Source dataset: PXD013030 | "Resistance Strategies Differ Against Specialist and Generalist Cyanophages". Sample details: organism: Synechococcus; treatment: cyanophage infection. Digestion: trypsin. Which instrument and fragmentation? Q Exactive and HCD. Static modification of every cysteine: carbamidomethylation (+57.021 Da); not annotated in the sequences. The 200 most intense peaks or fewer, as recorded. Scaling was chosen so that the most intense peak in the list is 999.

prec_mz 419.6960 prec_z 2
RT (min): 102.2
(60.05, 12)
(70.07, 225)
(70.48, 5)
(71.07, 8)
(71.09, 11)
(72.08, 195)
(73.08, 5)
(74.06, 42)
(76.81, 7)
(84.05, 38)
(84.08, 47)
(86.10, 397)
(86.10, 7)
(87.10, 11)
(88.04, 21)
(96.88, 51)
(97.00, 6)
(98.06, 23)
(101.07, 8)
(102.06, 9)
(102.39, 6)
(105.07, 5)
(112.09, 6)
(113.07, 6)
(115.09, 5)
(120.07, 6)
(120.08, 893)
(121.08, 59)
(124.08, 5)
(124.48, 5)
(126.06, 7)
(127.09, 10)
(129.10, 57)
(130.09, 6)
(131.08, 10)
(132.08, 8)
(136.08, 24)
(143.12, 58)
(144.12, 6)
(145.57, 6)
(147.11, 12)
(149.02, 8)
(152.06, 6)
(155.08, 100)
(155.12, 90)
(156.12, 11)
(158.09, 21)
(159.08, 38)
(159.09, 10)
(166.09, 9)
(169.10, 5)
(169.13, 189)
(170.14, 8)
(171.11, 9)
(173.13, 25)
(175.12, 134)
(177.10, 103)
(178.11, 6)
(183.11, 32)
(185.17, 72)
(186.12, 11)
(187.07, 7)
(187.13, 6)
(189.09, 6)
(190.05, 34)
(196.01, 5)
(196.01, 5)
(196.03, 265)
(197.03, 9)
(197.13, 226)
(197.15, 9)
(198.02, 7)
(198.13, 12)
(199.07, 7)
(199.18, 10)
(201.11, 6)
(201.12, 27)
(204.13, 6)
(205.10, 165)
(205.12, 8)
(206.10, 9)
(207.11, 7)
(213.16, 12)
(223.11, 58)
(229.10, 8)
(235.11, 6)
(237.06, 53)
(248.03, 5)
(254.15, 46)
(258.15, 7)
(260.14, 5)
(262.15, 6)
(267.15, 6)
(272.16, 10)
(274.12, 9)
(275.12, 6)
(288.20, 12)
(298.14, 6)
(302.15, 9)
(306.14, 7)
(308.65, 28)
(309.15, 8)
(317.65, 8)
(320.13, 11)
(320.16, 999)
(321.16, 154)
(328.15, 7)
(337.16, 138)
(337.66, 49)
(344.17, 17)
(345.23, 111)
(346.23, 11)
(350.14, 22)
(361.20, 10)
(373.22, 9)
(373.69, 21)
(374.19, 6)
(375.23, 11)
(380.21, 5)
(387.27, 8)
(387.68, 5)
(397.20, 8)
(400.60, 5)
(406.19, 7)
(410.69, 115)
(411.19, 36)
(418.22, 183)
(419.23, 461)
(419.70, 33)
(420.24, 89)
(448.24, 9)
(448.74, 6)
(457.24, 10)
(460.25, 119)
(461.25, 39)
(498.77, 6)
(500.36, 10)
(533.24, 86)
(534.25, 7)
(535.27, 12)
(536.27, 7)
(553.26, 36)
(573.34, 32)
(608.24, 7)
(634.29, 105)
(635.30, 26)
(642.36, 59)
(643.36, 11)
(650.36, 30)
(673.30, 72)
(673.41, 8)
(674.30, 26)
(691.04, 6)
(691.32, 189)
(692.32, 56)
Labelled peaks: 175.12 -> y1 | 361.20 -> y2 | 533.24 -> y4 | 634.29 -> y5 | 317.65 -> y5^2+ | 691.32 -> y6 | 205.10 -> b2 | 306.14 -> b3 | 158.09 -> y1-NH3 | 344.17 -> y2-NH3 | 308.65 -> y5-H2O^2+ | 673.30 -> y6-H2O | 337.16 -> y6-H2O^2+ | 177.10 -> a2 | 410.69 -> parent-H2O^2+ | 74.06 -> immonium T | 88.04 -> immonium D | 112.09 -> immonium R-NH3 | 120.08 -> immonium F | 159.09 -> immonium W | 121.08 -> immonium F M+1 | 178.11 -> a2 M+1 | 206.10 -> b2 M+1 | 309.15 -> y5-H2O^2+ M+1 | 337.66 -> y6-H2O^2+ M+1 | 411.19 -> parent-H2O^2+ M+1 | 534.25 -> y4 M+1 | 635.30 -> y5 M+1 | 674.30 -> y6-H2O M+1 | 692.32 -> y6 M+1
Likeliest peptide: FGTDGWR, 0.99
Mods: none; Error: +0.6 ppm; Bonds covered: 5 of 6; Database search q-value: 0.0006